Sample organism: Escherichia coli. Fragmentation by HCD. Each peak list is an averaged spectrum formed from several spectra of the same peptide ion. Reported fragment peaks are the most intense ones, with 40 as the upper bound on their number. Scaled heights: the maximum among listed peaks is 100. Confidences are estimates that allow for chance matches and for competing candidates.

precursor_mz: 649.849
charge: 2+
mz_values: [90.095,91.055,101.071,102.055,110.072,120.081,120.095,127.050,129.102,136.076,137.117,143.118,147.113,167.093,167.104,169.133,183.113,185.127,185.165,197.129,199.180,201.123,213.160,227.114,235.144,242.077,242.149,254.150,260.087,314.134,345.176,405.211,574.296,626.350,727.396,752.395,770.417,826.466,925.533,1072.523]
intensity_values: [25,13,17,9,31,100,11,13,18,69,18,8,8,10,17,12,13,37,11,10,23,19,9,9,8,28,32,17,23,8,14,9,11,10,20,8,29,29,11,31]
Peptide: IIGGGMPVGAFGGR[Label:13C(6)15N(4)] [0.90]
Mods: a heavy SILAC label on R14
Elemental formula: C51[13C]6H93N13[15N]4O15S
Protein: Glutamate-1-semialdehyde 2,1-aminomutase (hemL, P23893)
Position in protein: 266-279
Taxon: Escherichia coli
Residues whose order the peaks leave open: G3-M6, P7-V8, G9-G12
Fragment ions: 120.081 (immonium F); 185.127 (y1); 242.149 (y2); 1072.523 (y12); 770.417 (y8); 199.180 (a2); 254.150 (internal PVG); 574.296 (y6)